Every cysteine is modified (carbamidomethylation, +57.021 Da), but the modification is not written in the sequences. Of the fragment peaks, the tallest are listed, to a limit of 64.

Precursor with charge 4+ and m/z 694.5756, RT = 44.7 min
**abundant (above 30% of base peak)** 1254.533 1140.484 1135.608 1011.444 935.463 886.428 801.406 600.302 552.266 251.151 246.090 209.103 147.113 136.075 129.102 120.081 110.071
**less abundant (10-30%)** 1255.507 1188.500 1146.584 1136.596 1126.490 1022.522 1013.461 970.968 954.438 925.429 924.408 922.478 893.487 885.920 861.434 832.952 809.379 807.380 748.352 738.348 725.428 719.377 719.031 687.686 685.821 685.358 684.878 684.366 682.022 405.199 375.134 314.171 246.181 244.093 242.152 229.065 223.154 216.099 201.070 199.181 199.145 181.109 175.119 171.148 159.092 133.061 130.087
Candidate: DQDNMQAELNRLQAENDASKEEVK
P(correct): 60%
Fragment matches:
147.11 y1
246.18 y2
922.48 y16++
1022.52 y18++
682.02 y18+++
244.09 b2
129.10 y1-H2O
130.09 y1-NH3
216.10 a2

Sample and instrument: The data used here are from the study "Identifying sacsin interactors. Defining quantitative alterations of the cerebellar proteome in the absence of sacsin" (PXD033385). The study covers Homo sapiens and Mus musculus. The sample: strain: C57BL/6; material: cerebellum; genotype: wild type; extract: whole tissue lysate (8 M urea); method: Orbitrap Exploris 480. Digestion was done with trypsin. Peptides were fragmented with HCD.